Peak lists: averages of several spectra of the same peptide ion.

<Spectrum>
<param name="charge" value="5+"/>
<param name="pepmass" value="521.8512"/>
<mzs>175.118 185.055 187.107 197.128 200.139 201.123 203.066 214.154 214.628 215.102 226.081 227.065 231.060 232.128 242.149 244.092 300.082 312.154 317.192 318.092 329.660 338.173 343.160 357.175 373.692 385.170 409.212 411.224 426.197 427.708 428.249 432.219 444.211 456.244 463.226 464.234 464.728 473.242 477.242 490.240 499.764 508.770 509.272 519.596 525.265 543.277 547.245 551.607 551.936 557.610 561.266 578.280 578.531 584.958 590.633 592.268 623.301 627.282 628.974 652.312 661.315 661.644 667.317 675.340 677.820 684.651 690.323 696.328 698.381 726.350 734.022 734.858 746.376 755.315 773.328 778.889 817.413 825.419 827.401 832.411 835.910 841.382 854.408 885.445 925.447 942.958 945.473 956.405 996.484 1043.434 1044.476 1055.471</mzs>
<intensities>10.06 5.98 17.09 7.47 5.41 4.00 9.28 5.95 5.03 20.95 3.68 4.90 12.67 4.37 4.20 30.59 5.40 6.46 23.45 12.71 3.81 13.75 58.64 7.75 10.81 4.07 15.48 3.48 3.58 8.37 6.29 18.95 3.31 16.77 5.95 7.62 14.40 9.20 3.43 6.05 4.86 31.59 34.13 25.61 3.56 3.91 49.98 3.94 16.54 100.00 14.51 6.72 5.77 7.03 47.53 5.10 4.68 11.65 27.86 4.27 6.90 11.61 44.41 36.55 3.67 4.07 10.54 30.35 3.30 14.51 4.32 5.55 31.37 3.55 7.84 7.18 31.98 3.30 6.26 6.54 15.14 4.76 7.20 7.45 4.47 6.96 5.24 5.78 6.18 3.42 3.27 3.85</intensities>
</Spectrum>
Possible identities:
1. VDQLSNDVNAM(ox)RSDVQAAKDDAAR, confident, 99%
Modifications: oxidation on M11
Chemical formula: C103H173N35O42S
Theoretical neutral mass: 2604.2198 Da
Share of listed intensity explained: 36%
Residues the ladder does not order: V1-D2, N6-V15
Ions assigned: 175.118 y1, 187.107 a2, 215.102 b2, 317.192 y3, 329.660 y6-NH3++, 338.173 y6++, 343.160 b3, 357.175 internal-DQL, 373.692 y7++, 409.212 y8++, 428.249 a4, 432.219 y4, 444.211 internal-DQLS, 456.244 b4, 464.234 y9-H2O++, 464.728 y9-NH3++, 473.242 y9++, 525.265 b5-H2O, 543.277 b5, 547.245 y5, 675.340 y6, 746.376 y7, 755.315 b7-NH3, 817.413 y8, 945.473 y9

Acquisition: Taxonomy: Escherichia coli. Spectra were acquired by HCD fragmentation.